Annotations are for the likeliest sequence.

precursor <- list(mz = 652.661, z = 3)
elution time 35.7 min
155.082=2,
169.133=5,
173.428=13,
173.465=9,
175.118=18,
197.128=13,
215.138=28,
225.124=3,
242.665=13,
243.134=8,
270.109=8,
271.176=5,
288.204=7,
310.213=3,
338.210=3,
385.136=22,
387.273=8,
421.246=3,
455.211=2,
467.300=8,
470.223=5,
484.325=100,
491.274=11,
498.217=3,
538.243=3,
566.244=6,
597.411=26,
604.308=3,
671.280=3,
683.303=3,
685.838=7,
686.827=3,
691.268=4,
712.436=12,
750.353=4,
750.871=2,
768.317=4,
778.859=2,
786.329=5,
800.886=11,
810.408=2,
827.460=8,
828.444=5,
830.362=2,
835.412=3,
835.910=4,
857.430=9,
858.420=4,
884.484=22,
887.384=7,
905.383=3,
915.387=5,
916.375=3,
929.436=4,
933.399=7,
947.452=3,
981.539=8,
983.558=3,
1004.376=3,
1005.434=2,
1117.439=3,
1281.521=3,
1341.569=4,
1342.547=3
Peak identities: none made
Putative IDs: unassigned
Observed mass: 1954.961 Da

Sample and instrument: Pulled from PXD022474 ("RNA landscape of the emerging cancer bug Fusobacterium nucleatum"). The specimen is from Fusobacterium nucleatum subsp. nucleatum ATCC 23726. Digestion of the proteins employed trypsin. Fragment spectra were generated by HCD and measured on Orbitrap Fusion.